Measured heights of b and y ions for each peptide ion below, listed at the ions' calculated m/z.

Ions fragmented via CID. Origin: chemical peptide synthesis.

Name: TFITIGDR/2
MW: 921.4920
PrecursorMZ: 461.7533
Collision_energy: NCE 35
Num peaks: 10
175.12 5 y1
249.12 52 b2
290.15 3 y2
337.70 4 y6++
347.17 28 y3
362.21 22 b3
561.30 52 y5
576.34 8 b5
633.36 1 b6
674.38 100 y6

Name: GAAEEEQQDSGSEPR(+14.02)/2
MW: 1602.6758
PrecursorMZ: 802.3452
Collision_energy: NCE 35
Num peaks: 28
286.19 87 y2
329.15 2 b4
415.23 29 y3
445.20 4 y8++
458.19 11 b5
502.26 12 y4
559.28 62 y5
573.75 10 y10++
587.23 31 b6
638.28 11 y11++
646.32 60 y6
702.80 10 y12++
715.29 53 b7
738.32 75 y13++
761.34 100 y7
773.83 29 y14++
843.35 41 b8
889.40 80 y8
958.37 37 b9
1017.46 44 y9
1045.41 23 b10
1102.43 5 b11
1146.50 49 y10
1189.46 25 b12
1275.54 27 y11
1318.50 81 b13
1404.59 1 y12
1415.56 9 b14

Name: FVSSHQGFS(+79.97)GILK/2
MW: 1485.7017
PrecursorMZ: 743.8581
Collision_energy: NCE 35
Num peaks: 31
247.14 3 b2
260.20 12 y2
334.18 3 b3
343.67 3 b6++
372.18 16 b7++
373.28 7 y3
401.20 2 y7++
421.21 2 b4
430.30 17 y4
445.71 1 b8++
465.23 2 y8++
529.21 17 b9++
533.76 10 y9++
557.72 4 b10++
558.27 16 b5
577.27 9 y10++
597.30 15 y5
614.26 13 b11++
620.79 45 y11++
670.32 25 y12++
686.33 100 b6
801.39 16 y7
890.42 8 b8
929.45 2 y8
1057.41 5 b9
1066.51 3 y9
1114.44 6 b10
1153.54 9 y10
1227.52 9 b11
1240.57 6 y11
1340.60 20 b12

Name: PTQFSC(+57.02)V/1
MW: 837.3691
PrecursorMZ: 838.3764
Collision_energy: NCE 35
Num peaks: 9
278.12 10 y2
327.17 64 b3
365.15 8 y3
474.23 90 b4
512.22 24 y4
561.27 81 b5
640.28 54 y5
721.30 100 b6
741.32 15 y6

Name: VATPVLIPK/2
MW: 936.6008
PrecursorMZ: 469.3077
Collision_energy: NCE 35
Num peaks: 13
171.11 21 b2
244.17 23 y2
272.16 38 b3
333.73 8 y6++
357.25 5 y3
384.25 100 y7++
569.40 2 y5
581.37 3 b6
666.45 80 y6
694.45 15 b7
767.50 65 y7
791.50 2 b8
838.54 5 y8

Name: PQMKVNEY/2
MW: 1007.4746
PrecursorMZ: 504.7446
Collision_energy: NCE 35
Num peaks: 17
182.08 28 y1
226.12 53 b2
311.12 9 y2
326.67 4 y5++
357.16 21 b3
392.19 6 y6++
414.21 57 b7++
425.17 9 y3
456.22 6 y7++
485.25 13 b4
524.24 4 y4
584.32 15 b5
652.33 17 y5
698.37 19 b6
783.37 100 y6
827.41 28 b7
911.43 13 y7

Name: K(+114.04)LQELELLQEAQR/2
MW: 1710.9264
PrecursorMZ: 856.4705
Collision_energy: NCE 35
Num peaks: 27
303.18 7 y2
356.23 22 b2
372.70 2 y6++
374.21 27 y3
484.29 25 b3
484.77 13 b7++
503.26 45 y4
613.33 21 b4
614.83 3 y10++
631.32 100 y5
669.87 4 b10++
678.86 3 y11++
705.39 1 b11++
726.41 43 b5
744.40 73 y6
769.41 1 b12++
968.54 46 b7
986.53 84 y8
1081.63 67 b8
1099.61 48 y9
1209.68 29 b9
1228.65 44 y10
1338.73 25 b10
1356.71 68 y11
1409.76 10 b11
1469.80 4 y12
1537.82 12 b12

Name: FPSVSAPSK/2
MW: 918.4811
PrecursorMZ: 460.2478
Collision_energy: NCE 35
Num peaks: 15
147.11 2 y1
245.13 28 b2
331.20 6 y3
332.16 5 b3
338.19 2 y7++
386.71 100 y8++
402.23 9 y4
431.23 7 b4
489.27 26 y5
518.26 2 b5
588.34 23 y6
589.30 20 b6
675.37 61 y7
772.42 10 y8
773.38 7 b8

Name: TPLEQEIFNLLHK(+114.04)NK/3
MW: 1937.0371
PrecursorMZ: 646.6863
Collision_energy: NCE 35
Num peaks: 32
199.11 5 b2
261.16 6 y2
312.19 7 b3
320.68 8 y4++
377.22 3 y5++
433.76 7 y6++
441.23 7 b4
490.79 7 y7++
503.29 17 y3
564.32 16 y8++
569.29 7 b5
620.86 28 y9++
640.35 20 y4
685.38 19 y10++
698.34 6 b6
718.38 9 b12++
749.41 24 y11++
753.44 16 y5
811.42 10 b7
813.93 43 y12++
839.45 9 b13++
866.52 7 y6
870.48 100 y13++
896.47 10 b14++
919.00 10 y14++
958.49 3 b8
980.56 5 y7
1072.53 7 b9
1127.63 3 y8
1185.61 2 b10
1240.72 1 y9
1298.70 2 b11

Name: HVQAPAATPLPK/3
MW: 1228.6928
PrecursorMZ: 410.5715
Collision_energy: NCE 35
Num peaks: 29
147.11 1 y1
183.10 1 b3++
218.62 3 b4++
227.65 8 y4++
237.13 4 b2
244.17 6 y2
267.15 49 b5++
278.18 7 y5++
302.66 19 b6++
313.70 7 y6++
338.18 20 b7++
357.25 1 y3
365.19 9 b3
388.71 100 b8++
397.74 57 y8++
433.26 2 y9++
436.23 85 b4
437.23 22 b9++
454.30 33 y4
493.77 4 b10++
533.28 4 b5
542.30 3 b11++
555.35 19 y5
604.32 19 b6
626.39 25 y6
675.36 9 b7
697.42 10 y7
776.40 6 b8
794.48 2 y8

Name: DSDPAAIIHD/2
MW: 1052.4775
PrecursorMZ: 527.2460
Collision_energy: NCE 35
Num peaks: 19
203.07 6 b2
271.10 21 y2
318.09 31 b3
368.70 67 y7++
384.19 54 y3
415.15 4 b4
426.22 37 y8++
460.73 26 b9++
469.73 11 y9++
486.18 8 b5
497.27 41 y4
557.22 29 b6
568.31 14 y5
639.35 7 y6
670.30 57 b7
736.40 100 y7
783.39 25 b8
851.43 24 y8
920.45 3 b9